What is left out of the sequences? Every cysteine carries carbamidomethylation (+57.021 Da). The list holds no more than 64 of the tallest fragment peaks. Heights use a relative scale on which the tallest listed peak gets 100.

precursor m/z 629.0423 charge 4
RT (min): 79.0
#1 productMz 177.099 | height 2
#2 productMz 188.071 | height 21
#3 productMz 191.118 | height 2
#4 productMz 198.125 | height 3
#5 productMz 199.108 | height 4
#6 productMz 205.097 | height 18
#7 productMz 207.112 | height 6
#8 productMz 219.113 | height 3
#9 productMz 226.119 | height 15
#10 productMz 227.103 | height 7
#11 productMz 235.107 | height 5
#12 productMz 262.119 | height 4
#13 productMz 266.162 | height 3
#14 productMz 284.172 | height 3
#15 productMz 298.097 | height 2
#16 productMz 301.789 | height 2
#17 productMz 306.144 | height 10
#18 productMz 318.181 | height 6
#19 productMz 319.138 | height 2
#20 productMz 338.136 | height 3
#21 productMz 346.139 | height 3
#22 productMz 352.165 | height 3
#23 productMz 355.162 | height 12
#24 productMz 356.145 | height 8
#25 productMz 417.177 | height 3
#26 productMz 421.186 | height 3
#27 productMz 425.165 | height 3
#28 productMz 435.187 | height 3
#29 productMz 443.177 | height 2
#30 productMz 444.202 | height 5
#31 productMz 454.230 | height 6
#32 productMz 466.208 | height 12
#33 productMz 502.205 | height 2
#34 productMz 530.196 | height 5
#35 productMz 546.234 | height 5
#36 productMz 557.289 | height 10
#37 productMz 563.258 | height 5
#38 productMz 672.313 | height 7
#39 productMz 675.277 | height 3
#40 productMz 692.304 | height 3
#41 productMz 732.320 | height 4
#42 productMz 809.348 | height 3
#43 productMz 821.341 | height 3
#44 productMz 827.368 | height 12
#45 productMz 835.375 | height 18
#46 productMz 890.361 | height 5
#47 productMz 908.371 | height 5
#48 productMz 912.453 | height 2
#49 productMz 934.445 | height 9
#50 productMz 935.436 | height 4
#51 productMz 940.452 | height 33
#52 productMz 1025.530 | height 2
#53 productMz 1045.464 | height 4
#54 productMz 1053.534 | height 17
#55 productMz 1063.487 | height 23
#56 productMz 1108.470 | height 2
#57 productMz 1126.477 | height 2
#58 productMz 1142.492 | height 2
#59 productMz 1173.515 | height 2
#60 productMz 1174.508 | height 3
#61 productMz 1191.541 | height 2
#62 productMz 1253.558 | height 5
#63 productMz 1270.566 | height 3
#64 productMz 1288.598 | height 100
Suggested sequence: FGFNPEESFAVPQEVYDLCHK
Est. probability: 99%
Also possible: none
Precursor error: +1.3 ppm
Cleavages seen: 17 of 20
Measured neutral mass: 2512.140 Da
Fragment ions:
#1 productMz 177.099 | height 2 | id n/a
#2 productMz 188.071 | height 21 | id n/a
#3 productMz 191.118 | height 2 | id int. FA-CO
#4 productMz 198.125 | height 3 | id int. PQ-CO
#5 productMz 199.108 | height 4 | id int. PE-CO
#6 productMz 205.097 | height 18 | id b2
#7 productMz 207.112 | height 6 | id int. SF-CO
#8 productMz 219.113 | height 3 | id int. FA
#9 productMz 226.119 | height 15 | id int. PQ
#10 productMz 227.103 | height 7 | id int. PE
#11 productMz 235.107 | height 5 | id int. SF
#12 productMz 262.119 | height 4 | id int. FN
#13 productMz 266.162 | height 3 | id y2-H2O
#14 productMz 284.172 | height 3 | id y2
#15 productMz 298.097 | height 2 | id int. CH
#16 productMz 301.789 | height 2 | id n/a
#17 productMz 306.144 | height 10 | id int. SFA
#18 productMz 318.181 | height 6 | id int. FAV
#19 productMz 319.138 | height 2 | id int. GFN
#20 productMz 338.136 | height 3 | id int. PEE-H2O
#21 productMz 346.139 | height 3 | id n/a
#22 productMz 352.165 | height 3 | id b3
#23 productMz 355.162 | height 12 | id int. PQE
#24 productMz 356.145 | height 8 | id int. PEE
#25 productMz 417.177 | height 3 | id n/a
#26 productMz 421.186 | height 3 | id n/a
#27 productMz 425.165 | height 3 | id n/a
#28 productMz 435.187 | height 3 | id int. ESFA
#29 productMz 443.177 | height 2 | id int. PEES
#30 productMz 444.202 | height 5 | id y3
#31 productMz 454.230 | height 6 | id int. VPQE
#32 productMz 466.208 | height 12 | id b4
#33 productMz 502.205 | height 2 | id n/a
#34 productMz 530.196 | height 5 | id n/a
#35 productMz 546.234 | height 5 | id b5-NH3
#36 productMz 557.289 | height 10 | id y4
#37 productMz 563.258 | height 5 | id b5
#38 productMz 672.313 | height 7 | id y5
#39 productMz 675.277 | height 3 | id b6-NH3
#40 productMz 692.304 | height 3 | id b6
#41 productMz 732.320 | height 4 | id int. PQEVYD
#42 productMz 809.348 | height 3 | id n/a
#43 productMz 821.341 | height 3 | id b7
#44 productMz 827.368 | height 12 | id n/a
#45 productMz 835.375 | height 18 | id y6
#46 productMz 890.361 | height 5 | id b8-H2O
#47 productMz 908.371 | height 5 | id b8
#48 productMz 912.453 | height 2 | id n/a
#49 productMz 934.445 | height 9 | id y7
#50 productMz 935.436 | height 4 | id n/a
#51 productMz 940.452 | height 33 | id n/a
#52 productMz 1025.530 | height 2 | id n/a
#53 productMz 1045.464 | height 4 | id n/a
#54 productMz 1053.534 | height 17 | id n/a
#55 productMz 1063.487 | height 23 | id y8
#56 productMz 1108.470 | height 2 | id b10-H2O
#57 productMz 1126.477 | height 2 | id b10
#58 productMz 1142.492 | height 2 | id n/a
#59 productMz 1173.515 | height 2 | id n/a
#60 productMz 1174.508 | height 3 | id y9-NH3
#61 productMz 1191.541 | height 2 | id y9
#62 productMz 1253.558 | height 5 | id n/a
#63 productMz 1270.566 | height 3 | id n/a
#64 productMz 1288.598 | height 100 | id y10

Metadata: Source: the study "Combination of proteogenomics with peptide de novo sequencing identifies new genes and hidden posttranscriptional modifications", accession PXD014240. The analysed material came from Sordaria macrospora. Experimental condition: strain: R19027 (wild type); genotype: wild type; genome: PRJNA391581; material: mycelium; time: 7 days; medium: BMM liquid medium; method: trypsin digestion, pH 8. The peptides come from proteins digested with trypsin.